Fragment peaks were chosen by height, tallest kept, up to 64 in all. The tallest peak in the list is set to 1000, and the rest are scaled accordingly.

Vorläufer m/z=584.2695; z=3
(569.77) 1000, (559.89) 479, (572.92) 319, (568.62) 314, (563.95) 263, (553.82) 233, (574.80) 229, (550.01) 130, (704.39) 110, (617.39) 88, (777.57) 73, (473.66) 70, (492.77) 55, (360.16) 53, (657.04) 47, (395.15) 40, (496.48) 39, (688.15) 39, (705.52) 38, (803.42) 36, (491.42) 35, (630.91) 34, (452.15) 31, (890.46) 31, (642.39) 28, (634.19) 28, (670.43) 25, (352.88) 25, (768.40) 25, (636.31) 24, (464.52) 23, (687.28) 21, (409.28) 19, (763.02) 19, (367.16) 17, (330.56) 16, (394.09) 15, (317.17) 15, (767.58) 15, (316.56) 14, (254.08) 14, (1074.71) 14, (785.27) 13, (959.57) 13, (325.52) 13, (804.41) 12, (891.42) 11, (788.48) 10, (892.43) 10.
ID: QSSLTFQSSDPEQMR[+10.0083]
Assignment confidence: toss-up, 50%
Also possible: none of these [toss-up, 50%]
Precursor neutral mass: 1749.787 Da
What each peak is: [(572.92, "y(4)"), (636.31, "a(6)"), (670.43, "y(5)")]

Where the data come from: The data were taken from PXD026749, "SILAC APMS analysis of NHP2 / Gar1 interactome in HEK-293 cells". The material is from Homo sapiens. Affinity purification coupled to triple SILAC quantification was used to map the interactomes of the box H/ACA RNP core proteins NHP2 and GAR1 in human cells, to identify assembly intermediates and associated factors. GFP-tagged baits were induced for 3 h in stable cell lines, and GFP-Trap immunoprecipitates from differently labelled control and bait cells were pooled and analysed together. Sample conditions: strain: HEK293 Flp-In T-REx; material: GFP-Trap immunoprecipitate from whole-cell extract; treatment: doxycycline induction of GFP-tagged bait; time: 3 h induction; extract: SDS-PAGE gel slices, in-gel trypsin digest; mixed silac conditions: parental control cells (light), GFP-NHP2 (medium), GFP-GAR1 (heavy). Peptides were generated by digestion with trypsin. Note that the instrument was LTQ Orbitrap Elite. Low-resolution MS/MS; allow 0.5 m/z on fragment masses.